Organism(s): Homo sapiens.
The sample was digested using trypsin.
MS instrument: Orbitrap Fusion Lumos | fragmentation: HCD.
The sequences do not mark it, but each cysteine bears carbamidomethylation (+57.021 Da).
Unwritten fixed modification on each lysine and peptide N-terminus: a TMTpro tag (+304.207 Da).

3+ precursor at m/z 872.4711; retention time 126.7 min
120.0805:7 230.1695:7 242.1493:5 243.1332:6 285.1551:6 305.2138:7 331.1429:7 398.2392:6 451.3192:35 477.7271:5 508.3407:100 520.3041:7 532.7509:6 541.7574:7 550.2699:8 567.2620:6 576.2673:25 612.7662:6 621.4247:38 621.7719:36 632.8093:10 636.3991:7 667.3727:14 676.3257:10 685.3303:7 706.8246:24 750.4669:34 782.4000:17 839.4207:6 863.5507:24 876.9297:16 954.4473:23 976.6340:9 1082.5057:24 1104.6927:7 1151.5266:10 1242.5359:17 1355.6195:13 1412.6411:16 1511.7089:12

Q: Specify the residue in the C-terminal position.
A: Lysine [K].

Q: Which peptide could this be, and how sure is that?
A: GTGFDGDQCLGVQLLELGK (secure)

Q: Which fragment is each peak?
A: 120.0805 Imm-F, 242.1493 int QL, 243.1332 int LE, 285.1551 int GVQ, 305.2138 tag ion, 331.1429 int CLG, 398.2392 int LGVQ, 451.3192 y1, 508.3407 y2, 520.3041 b3, 621.4247 y3, 667.3727 b4, 750.4669 y4, 782.4000 b5, 839.4207 b6, 863.5507 y5, 954.4473 b7, 976.6340 y6, 1082.5057 b8, 1104.6927 y7, 1242.5359 b9, 1355.6195 b10, 1412.6411 b11, 1511.7089 b12

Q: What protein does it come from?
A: WD repeat and HMG-box DNA-binding protein 1 (WDHD1, O75717), residues 590 to 608.

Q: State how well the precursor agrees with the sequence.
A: From the calculated m/z, 872.4713, an error of -0.3 ppm follows.

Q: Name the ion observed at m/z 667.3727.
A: Ion b4 is the peak at m/z 667.3727: the first 4 residues (GTGF), charge 1+.